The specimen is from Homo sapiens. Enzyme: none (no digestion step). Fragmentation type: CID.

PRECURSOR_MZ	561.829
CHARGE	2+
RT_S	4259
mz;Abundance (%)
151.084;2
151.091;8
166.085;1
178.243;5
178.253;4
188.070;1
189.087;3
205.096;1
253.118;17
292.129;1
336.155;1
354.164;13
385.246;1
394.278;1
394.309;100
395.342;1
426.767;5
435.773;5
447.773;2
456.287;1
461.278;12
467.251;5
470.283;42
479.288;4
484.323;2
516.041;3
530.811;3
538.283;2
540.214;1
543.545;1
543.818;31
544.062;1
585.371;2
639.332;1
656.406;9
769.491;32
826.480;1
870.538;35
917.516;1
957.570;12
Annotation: 166.085 y1 +F, 253.118 y2 +S, 354.164 y3 +T, 467.251 y4 +L, 538.283 y5 +A, 639.332 y6 +T, 484.323 b4, 585.371 b5 +T, 656.406 b6 +A, 769.491 b7 +L, 385.246 b7++, 870.538 b8 +T, 435.773 b8++, 957.570 b9 +S, 479.288 b9++, 336.155 y3-H2O, 426.767 b8-H2O++, 470.283 b9-H2O++, 189.087 internal-TS
Assignment: RLLTTALTSF
Assignment confidence: very strong, 99%
Modifications: none
Chemical formula: C51H87N13O15
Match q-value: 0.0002
Source protein: Fanconi anemia group E protein (FANCE, Q9HB96)
Location: 381-390
Order not fixed by the main ion series: R1-T4